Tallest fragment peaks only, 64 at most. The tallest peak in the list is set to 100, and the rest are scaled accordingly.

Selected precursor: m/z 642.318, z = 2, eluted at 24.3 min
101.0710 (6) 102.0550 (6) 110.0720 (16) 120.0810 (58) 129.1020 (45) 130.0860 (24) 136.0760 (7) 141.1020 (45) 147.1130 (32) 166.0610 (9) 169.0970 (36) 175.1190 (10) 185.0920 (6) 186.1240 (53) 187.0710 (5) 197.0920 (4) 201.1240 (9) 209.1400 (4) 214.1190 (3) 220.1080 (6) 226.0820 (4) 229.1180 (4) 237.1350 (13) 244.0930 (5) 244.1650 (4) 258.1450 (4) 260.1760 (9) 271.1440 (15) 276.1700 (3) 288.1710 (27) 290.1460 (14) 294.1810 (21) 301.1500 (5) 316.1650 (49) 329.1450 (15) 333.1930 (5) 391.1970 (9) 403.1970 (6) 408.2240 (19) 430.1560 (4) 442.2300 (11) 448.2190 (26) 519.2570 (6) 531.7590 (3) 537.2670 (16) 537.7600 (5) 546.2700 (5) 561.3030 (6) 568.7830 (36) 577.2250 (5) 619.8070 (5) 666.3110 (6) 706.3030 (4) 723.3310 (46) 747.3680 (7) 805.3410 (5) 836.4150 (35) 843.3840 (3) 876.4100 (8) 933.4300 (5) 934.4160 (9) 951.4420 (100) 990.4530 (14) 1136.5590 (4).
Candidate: FK[Carbamidomethyl]DLGEENFK [strong, 90%]
PTMs: carbamidomethylation on K2
Bond coverage: 9 of 9
Species: Homo sapiens
Order not shown by the fragments: none
Annotation: 951.4420 y8 | 120.0810 immonium F | 316.1650 b2-NH3 | 723.3310 y6 | 129.1020 y1-H2O | 568.7830 y9^2 | 836.4150 y7 | 147.1130 y1 | 448.2190 b3 | 130.0860 y1-NH3 | 294.1810 y2 | 408.2240 y3 | 537.2670 y4 | 990.4530 b8 | 934.4160 y8-NH3 | 201.1240 internal DL-CO | 391.1970 y3-NH3 | 876.4100 b7 | 747.3680 b6 | 102.0550 immonium E | 519.2570 y4-H2O | 666.3110 y5 | 561.3030 b4 | 333.1930 b2 | 187.0710 internal GE | 244.0930 internal EN | 933.4300 y8-H2O | 301.1500 b5-NH3^2 | 1136.5590 y9 | 229.1180 internal DL | 226.0820 internal EN-H2O | 430.1560 internal GEEN | 706.3030 y6-NH3 | 276.1700 y2-H2O

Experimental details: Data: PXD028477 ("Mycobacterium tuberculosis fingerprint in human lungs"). The study covers Homo sapiens and Mycobacterium tuberculosis H37Rv. Sample details: material: exhaled breath condensate; extract: total protein, trypsin digest. The proteins had been digested by trypsin. Run on Q Exactive HF-X.